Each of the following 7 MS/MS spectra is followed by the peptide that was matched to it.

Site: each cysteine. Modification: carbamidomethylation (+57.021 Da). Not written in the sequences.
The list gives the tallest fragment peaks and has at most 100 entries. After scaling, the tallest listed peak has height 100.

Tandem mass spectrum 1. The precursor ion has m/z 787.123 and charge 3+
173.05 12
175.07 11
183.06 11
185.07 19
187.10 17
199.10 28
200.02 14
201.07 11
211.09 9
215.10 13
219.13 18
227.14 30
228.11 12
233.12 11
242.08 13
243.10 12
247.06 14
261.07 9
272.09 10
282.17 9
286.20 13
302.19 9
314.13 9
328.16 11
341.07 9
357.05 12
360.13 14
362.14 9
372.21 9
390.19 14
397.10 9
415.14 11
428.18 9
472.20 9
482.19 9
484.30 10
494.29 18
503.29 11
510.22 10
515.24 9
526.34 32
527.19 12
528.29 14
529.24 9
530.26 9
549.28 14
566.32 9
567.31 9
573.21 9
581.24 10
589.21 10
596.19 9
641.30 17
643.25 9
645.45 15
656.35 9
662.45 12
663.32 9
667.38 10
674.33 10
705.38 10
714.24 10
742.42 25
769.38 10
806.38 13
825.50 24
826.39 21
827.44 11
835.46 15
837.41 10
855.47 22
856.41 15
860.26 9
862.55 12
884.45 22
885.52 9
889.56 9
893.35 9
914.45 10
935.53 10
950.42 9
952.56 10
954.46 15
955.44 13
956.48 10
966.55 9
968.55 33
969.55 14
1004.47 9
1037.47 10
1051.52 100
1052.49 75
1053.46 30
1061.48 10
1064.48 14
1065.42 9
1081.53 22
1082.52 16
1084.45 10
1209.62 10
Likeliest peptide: EK[+8.0142]NESAIVSAIQILLTLLETR[+10.0083]
Posterior probability: 99%
Chemical formula: C91[13C]12H181N21[15N]6O34
Source protein: Serine/threonine-protein phosphatase 6 regulatory subunit 3 (PPP6R3, Q5H9R7)
Peak identities:
ion	m/z
y1	185.07
y2	286.20
b3-H2O	362.14
y3	415.14
y4-H2O or b10-H2O^2+	510.22
y4	528.29
b5	596.19
y5	641.30
y6	742.42
y7	855.47
y7 13C	856.41
b9	966.55
y8	968.55
y8 13C	969.55
b10	1037.47
y10	1209.62

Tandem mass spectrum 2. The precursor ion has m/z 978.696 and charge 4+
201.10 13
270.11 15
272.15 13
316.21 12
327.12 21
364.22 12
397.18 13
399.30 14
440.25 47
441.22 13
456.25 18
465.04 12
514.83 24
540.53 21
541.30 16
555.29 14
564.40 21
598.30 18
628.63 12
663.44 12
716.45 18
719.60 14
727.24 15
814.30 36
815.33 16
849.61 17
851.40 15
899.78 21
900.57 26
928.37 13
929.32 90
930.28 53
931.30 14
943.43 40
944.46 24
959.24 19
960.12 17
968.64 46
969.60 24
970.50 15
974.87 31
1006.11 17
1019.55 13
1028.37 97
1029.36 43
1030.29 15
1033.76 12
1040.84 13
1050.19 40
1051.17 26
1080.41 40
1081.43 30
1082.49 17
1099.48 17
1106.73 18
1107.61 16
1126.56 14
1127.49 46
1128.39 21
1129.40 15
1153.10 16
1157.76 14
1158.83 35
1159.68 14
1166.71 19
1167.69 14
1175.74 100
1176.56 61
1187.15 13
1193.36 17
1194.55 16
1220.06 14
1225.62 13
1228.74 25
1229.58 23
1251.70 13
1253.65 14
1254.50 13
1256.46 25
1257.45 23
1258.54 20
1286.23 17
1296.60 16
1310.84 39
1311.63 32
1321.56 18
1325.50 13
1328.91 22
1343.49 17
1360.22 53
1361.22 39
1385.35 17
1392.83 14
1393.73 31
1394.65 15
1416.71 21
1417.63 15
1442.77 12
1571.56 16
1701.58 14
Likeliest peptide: R[+10.0083]DDSNESDVVESLDEIYHTGTFAQIHEMQDLGDK[+8.0142]
Posterior probability: 99%
Chemical formula: C151[13C]12H249N39[15N]6O64S
Source protein: Lon protease homolog, mitochondrial (LONP1, P36776)
Peak identities:
ion	m/z
y2	270.11
y3	327.12
b6^2+	364.22
b3	397.18
y4	440.25
y4 13C	441.22
b9^2+	514.83
y5	555.29
b10^2+	564.40
b5	598.30
b6	727.24
b7 or y7	814.30
y15^2+	849.61
b8	929.32
b8 13C	930.28
y8	943.43
y8 13C	944.46
y17^2+	968.64
b9	1028.37
b9 13C	1029.36
y27^3+ or b27^3+	1033.76
y18^2+	1050.19
y9	1080.41
y9 13C	1081.43
y19^2+	1106.73
b10	1127.49
b10 13C	1128.39
b21^2+	1187.15
y21^2+	1228.74
b22-H2O^2+	1251.70
b11	1256.46
b11 13C	1257.45
y11	1321.56
b12-H2O	1325.50
y23^2+	1328.91
b12	1343.49
b24^2+	1360.22
b25^2+	1416.71
y25^2+	1442.77
b14	1571.56

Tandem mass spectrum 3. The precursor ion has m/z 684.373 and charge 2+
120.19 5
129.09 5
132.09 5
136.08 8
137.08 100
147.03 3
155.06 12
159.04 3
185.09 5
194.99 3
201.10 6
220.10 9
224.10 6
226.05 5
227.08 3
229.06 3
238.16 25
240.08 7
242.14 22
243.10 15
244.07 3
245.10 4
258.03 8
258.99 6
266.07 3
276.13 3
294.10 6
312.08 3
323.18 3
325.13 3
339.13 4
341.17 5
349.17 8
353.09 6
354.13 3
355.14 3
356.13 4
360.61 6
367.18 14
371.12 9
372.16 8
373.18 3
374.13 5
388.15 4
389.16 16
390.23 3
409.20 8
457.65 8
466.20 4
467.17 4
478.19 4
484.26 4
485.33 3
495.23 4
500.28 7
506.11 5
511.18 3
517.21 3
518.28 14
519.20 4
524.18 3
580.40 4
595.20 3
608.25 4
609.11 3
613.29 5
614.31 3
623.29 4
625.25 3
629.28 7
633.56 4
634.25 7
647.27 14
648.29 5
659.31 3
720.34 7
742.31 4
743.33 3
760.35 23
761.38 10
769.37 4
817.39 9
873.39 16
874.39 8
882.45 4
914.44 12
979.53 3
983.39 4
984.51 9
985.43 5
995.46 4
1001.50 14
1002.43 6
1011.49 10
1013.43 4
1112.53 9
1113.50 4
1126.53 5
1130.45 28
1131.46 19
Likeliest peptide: TK[+8.0142]EQILEEFSK[+8.0142]
Posterior probability: 99%
Chemical formula: C48[13C]12H98N10[15N]4O21
Source protein: Heterogeneous nuclear ribonucleoprotein Q (SYNCRIP, O60506)
Peak identities:
ion	m/z
y1-H2O	137.08
y1	155.06
b2-H2O	220.10
y2-H2O	224.10
b2	238.16
y2	242.14
a3	339.13
b3-H2O	349.17
b3	367.18
y3-H2O	371.12
y3	389.16
y3 13C	390.23
b4-NH3	478.19
b4	495.23
y4-H2O	500.28
y4	518.28
y4 13C	519.20
b5	608.25
y5-H2O	629.28
y5	647.27
y5 13C	648.29
y6-H2O	742.31
y6	760.35
y6 13C	761.38
y7	873.39
y7 13C	874.39
b8	979.53
y8-NH3	984.51
y8-NH3 13C	985.43
y8	1001.50
y8 13C	1002.43
y9-H2O	1112.53
b9	1126.53
y9	1130.45
y9 13C	1131.46

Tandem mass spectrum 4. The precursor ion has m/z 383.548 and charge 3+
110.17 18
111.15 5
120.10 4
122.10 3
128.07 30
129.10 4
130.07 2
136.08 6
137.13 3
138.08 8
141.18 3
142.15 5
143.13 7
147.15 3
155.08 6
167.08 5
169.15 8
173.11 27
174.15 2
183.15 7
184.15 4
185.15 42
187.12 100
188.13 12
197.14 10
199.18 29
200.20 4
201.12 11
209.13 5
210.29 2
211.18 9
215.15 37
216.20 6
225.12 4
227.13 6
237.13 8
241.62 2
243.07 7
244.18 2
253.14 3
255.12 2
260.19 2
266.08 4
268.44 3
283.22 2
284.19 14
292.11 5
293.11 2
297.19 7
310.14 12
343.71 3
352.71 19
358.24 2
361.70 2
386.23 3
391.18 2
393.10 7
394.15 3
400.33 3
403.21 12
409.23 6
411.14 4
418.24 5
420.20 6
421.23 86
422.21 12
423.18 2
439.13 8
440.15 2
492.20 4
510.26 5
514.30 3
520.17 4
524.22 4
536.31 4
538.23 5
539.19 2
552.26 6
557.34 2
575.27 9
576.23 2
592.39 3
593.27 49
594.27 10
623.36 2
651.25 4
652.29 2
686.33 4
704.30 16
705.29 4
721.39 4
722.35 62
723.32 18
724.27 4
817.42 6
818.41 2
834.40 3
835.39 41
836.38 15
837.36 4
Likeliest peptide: VTLLEGDHVR[+10.0083]
Posterior probability: 99%
Chemical formula: C43[13C]6H83N11[15N]4O16
Source protein: Cold shock domain-containing protein E1 (CSDE1, O75534)
Peak identities:
ion	m/z
Imm-H	110.17
a2	173.11
b2-H2O	183.15
y1	185.15
b2	201.12
y3^2+	211.18
y2	284.19
y6-H2O^2+	352.71
y3-H2O	403.21
y3	421.23
y3 13C	422.21
y4	536.31
y5-H2O	575.27
y5	593.27
y5 13C	594.27
y6-H2O	704.30
y6	722.35
y6 13C	723.32
y7	835.39
y7 13C	836.38

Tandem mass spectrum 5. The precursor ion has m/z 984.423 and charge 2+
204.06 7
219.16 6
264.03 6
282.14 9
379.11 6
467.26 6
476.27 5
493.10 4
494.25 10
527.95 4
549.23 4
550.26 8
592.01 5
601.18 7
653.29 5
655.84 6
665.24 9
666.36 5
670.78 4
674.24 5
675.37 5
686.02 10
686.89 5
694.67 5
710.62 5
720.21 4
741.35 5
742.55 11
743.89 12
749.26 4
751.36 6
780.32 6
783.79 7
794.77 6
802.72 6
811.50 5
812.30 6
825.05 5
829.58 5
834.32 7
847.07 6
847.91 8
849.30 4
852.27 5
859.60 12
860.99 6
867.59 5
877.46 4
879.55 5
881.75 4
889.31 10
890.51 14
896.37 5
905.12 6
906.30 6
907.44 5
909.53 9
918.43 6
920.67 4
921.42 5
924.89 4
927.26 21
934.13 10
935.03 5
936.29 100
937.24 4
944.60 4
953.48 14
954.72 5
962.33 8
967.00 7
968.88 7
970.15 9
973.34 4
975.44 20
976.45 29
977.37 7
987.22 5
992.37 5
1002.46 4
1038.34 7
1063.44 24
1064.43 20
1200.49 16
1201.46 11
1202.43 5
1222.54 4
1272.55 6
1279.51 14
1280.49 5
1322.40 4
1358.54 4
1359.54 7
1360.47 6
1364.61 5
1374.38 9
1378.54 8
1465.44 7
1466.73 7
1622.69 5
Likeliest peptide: TSSSSCSAHSSFSSTGQPR[+10.0083]
Posterior probability: 99%
Chemical formula: C70[13C]6H120N22[15N]4O33S
Source protein: Rho guanine nucleotide exchange factor 6 (ARHGEF6, Q15052)
Peak identities:
ion	m/z
y2-H2O	264.03
y2	282.14
y4	467.26
y5-H2O	550.26
y8	889.31
y17^2+	890.51
y18^2+	934.13
precursor-H2O^2+	975.44
y9	976.45
y9 13C	977.37
b10	992.37
y10	1063.44
y10 13C	1064.43
y11	1200.49
y11 13C	1201.46
y13	1358.54

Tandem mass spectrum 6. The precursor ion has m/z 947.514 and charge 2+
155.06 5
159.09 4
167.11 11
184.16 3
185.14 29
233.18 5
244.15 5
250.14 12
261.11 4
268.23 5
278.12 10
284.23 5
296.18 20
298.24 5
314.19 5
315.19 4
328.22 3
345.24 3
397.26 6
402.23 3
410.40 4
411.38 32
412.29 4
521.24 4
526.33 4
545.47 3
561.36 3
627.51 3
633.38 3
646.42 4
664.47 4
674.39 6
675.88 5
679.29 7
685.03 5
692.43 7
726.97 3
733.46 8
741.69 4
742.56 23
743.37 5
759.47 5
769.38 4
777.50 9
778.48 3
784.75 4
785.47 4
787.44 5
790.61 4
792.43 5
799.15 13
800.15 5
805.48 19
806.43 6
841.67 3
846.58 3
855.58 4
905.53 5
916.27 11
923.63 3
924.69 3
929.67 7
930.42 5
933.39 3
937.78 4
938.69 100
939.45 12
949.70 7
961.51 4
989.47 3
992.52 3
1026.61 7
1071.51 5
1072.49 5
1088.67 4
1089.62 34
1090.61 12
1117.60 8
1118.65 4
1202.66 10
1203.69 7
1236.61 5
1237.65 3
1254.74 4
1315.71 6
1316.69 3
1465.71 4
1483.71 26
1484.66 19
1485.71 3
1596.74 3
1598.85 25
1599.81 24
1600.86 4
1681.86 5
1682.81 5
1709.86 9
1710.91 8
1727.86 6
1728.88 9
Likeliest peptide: R[+10.0083]EPWLLPSQHNDIIR[+10.0083]
Posterior probability: 99%
Chemical formula: C72[13C]12H132N18[15N]8O23
Source protein: Neutral alpha-glucosidase AB (GANAB, Q14697)
Peak identities:
ion	m/z
Imm-W	159.09
y1-H2O	167.11
y1	185.14
a2	268.23
b2-H2O	278.12
b2	296.18
y2	298.24
y3	411.38
y3 13C	412.29
y4	526.33
b4-H2O	561.36
a5	664.47
b5-H2O	674.39
b5	692.43
b12-H2O^2+	733.46
b12^2+ or y12-H2O^2+	742.56
y6-H2O	759.47
y6 or a6	777.50
b6-H2O	787.44
b13^2+	799.15
b6	805.48
b6 13C	806.43
y7	905.53
precursor-H2O^2+	938.69
b8	989.47
y8	992.52
y9-H2O	1071.51
y9	1089.62
y9 13C	1090.61
b9	1117.60
b9 13C	1118.65
y10	1202.66
y10 13C	1203.69
b10-H2O	1236.61
b10	1254.74
y11	1315.71
y11 13C	1316.69
b12-H2O	1465.71
b12	1483.71
b12 13C	1484.66
b13	1596.74
y13	1598.85
y13 13C	1599.81
b14	1709.86
y14	1727.86

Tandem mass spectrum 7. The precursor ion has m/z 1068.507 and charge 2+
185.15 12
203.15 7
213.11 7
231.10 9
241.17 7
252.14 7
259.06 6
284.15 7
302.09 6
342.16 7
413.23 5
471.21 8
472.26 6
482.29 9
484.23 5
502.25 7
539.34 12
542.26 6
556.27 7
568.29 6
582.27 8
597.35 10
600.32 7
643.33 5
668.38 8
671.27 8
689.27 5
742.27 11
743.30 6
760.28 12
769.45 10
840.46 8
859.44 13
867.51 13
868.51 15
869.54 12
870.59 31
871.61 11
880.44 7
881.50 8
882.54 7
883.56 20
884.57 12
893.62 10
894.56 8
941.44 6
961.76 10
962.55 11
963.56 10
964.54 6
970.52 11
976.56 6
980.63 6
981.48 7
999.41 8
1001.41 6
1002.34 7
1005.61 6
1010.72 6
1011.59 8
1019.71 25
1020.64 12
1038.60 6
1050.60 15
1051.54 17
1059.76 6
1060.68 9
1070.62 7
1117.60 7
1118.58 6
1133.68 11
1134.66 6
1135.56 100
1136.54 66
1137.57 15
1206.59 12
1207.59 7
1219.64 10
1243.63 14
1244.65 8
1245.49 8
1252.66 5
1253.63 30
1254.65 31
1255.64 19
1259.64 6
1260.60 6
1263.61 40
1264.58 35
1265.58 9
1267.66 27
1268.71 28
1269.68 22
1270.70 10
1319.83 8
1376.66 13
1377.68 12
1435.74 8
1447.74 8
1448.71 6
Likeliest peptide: EEETEAAIGAPPTATEGPETK[+8.0142]
Posterior probability: 99%
Chemical formula: C83[13C]6H142N20[15N]2O38
Source protein: Transcription intermediary factor 1-beta (TRIM28, Q13263)
Peak identities:
ion	m/z
a2	231.10
b2-H2O	241.17
b2	259.06
b4-H2O	471.21
y4	482.29
y5	539.34
y11^2+	568.29
b5-H2O	600.32
y6	668.38
b6-H2O	671.27
b6	689.27
b7-H2O	742.27
b7-H2O 13C	743.30
b7	760.28
y7	769.45
y8	840.46
y9	941.44
b10	1001.41
y10	1038.60
y11-H2O	1117.60
y11	1135.56
y11 13C	1136.54
y12	1206.59
y12 13C	1207.59
y13	1263.61
y13 13C	1264.58
y14	1376.66
y14 13C	1377.68
y15	1447.74
y15 13C	1448.71

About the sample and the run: organism=Homo sapiens. MS/MS acquired on Orbitrap Fusion. Fragments were measured at unit resolution, so match them within 0.5 m/z.